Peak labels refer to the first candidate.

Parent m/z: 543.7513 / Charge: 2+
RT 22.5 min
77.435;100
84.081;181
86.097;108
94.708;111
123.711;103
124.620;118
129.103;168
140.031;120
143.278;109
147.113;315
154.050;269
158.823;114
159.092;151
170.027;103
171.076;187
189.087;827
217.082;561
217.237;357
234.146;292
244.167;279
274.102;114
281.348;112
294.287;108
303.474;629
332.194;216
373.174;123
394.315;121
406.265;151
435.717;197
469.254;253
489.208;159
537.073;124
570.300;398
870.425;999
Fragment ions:
147.113  y1
332.194  y3
469.254  y4
570.300  y5
870.425  y8
435.717  y8++
217.082  b2
274.102  b3
129.103  y1-H2O
189.087  a2
84.081  imm(K-NH3)
159.092  imm(W)
Suggested sequence: SEGGWTHNAK (99%)
Mods: none
Chemical formula: C46H67N15O16
Mass error: -0.9 ppm
Cleavages seen: 6 of 9
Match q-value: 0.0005
Source protein: Methionine--tRNA ligase, cytoplasmic (MetRS, A1ZBE9)
Species: Drosophila melanogaster
Neutral mass: 1085.488 Da
Order taken from the database: S1-E2, G4-W5, N8-A9

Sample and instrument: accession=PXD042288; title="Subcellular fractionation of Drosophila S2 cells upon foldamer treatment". In terms of species, the sample is from Drosophila melanogaster. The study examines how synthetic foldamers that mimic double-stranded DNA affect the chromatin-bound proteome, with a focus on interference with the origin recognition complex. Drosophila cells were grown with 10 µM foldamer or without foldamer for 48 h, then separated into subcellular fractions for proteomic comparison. Sample details: material: cultured cells; medium: Schneider's Drosophila medium; time: 48 h. The sample was digested using trypsin. Instrument: Q Exactive HF; fragmentation: HCD.